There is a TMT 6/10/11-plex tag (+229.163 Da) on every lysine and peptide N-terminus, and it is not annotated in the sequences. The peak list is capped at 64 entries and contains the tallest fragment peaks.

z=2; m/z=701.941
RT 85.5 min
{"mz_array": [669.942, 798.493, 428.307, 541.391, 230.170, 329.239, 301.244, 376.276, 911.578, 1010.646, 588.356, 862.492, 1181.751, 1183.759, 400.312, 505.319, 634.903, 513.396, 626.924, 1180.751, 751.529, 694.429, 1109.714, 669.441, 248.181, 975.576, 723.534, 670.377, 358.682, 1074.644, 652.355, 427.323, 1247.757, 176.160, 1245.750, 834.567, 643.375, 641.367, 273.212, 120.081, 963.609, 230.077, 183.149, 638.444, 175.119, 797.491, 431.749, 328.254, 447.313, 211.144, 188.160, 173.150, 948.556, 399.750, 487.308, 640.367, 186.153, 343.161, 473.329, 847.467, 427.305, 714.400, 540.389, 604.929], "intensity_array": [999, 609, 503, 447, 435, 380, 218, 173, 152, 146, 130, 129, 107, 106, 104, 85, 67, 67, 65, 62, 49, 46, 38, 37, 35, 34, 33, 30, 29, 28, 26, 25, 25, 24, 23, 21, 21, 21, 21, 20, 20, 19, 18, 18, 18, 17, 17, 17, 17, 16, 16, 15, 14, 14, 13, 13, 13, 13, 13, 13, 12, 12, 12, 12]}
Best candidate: VVLPLM(+15.99)EK
Probability correct: 99%
Mods: oxidation on M6
From protein: Ryanodine receptor (RyR, Q24498)
Location: 3106-3113
Protein's organism: Drosophila melanogaster
Observed mass: 1401.867 Da
Marked peaks: cleaved tag at 230.170 | a1+ at 301.244 | b1+ at 329.239 | y1+ at 376.276 | y5-CH4SO++ at 399.750 | a2+ at 400.312 | b2+ at 428.307 | y5++ at 431.749 | y2-H2O+ at 487.308 | y2+ at 505.319 | a3+ at 513.396 | b3+ at 541.391 | y3-CH4SO+ at 588.356 | b4+ at 638.444 | y3+ at 652.355 | parent-CH4SO++ at 669.942 | a5+ at 723.534 | b5+ at 751.529 | y5-CH4SO+ at 798.493 | b6-CH4SO+ at 834.567 | y5+ at 862.492 | y6-CH4SO+ at 911.578 | b7-CH4SO+ at 963.609 | y6+ at 975.576 | y7-CH4SO+ at 1010.646 | y7+ at 1074.644

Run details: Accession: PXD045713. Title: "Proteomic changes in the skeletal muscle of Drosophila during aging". Source organism: Drosophila melanogaster. Experimental condition: run type: fraction series; strain: w1118; material: thorax (skeletal muscle), male; mixed conditions: age 1 week and 8 weeks; fraction: 13. Enzyme: trypsin. Instrument: Orbitrap Fusion; fragmentation: HCD.